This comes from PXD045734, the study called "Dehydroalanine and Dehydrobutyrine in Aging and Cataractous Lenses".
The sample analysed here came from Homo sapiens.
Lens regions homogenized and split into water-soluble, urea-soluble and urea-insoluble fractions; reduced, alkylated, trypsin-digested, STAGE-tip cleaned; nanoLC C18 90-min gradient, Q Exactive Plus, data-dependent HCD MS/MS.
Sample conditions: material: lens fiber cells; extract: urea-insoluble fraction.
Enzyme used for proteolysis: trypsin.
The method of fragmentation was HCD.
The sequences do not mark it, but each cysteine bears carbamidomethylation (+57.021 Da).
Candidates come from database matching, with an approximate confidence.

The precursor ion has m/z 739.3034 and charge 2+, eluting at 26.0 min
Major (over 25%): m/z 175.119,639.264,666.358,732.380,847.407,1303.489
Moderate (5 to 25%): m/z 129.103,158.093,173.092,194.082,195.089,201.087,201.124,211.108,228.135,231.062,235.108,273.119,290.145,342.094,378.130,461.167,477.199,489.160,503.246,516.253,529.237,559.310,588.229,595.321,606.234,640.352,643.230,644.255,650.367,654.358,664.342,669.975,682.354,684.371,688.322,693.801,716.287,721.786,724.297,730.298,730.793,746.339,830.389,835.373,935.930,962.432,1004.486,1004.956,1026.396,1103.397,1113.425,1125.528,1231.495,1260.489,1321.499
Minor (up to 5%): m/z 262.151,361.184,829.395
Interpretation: AEFSGECSNLADR + a sodium ion in place of a proton (+21.982 Da) (site open)
Confidence: 0.40
Next best: none in contention
Neutral mass: 1476.592 Da
Annotation:
175.119 y1
639.264 y11 2+
1303.489 b12
730.793 precursor-NH3 2+
730.298 precursor-H2O 2+
201.087 b2
173.092 a2
158.093 y1-NH3
643.230 b6
1113.425 y10-NH3
1260.489 y11-NH3
835.373 y7
1026.396 y9-NH3
273.119 y2-NH3
290.145 y2
361.184 y3